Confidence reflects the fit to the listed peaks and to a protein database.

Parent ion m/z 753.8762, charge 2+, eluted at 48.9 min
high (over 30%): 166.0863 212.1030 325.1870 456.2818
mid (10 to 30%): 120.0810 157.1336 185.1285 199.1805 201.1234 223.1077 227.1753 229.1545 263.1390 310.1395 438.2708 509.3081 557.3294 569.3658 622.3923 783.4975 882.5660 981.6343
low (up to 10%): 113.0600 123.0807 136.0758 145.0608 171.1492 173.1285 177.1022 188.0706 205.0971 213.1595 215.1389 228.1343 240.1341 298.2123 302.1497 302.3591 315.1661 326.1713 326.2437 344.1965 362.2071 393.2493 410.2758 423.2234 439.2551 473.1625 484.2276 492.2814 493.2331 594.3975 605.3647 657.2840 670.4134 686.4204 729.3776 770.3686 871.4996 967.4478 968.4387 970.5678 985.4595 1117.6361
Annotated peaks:
mz,ion
166.0863,y1 +F
223.1077,y2 +G
310.1395,y3 +S
423.2234,y4 +L
185.1285,b2 +AI
657.2840,b6
770.3686,b7 +I
985.4595,b9 +NT
205.0971,y2-H2O
967.4478,b9-H2O
968.4387,b9-NH3
157.1336,a2
315.1661,internal NTV
473.1625,internal NNDE
120.0810,immonium F
Proposed peptide: AINNDEINTVLSGF
Confidence: 99%
PTMs: none
Mass error: +1.1 ppm
Cleavages seen: 8 of 13
Observed mass: 1505.738 Da
Cleavage: one end was not made by the enzyme
Order taken from the database: A1-I2, N3-E6, N8-T9

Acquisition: This sample is of Legionella pneumophila origin. Peptides were generated by digestion with trypsin. These are HCD spectra acquired on Q Exactive.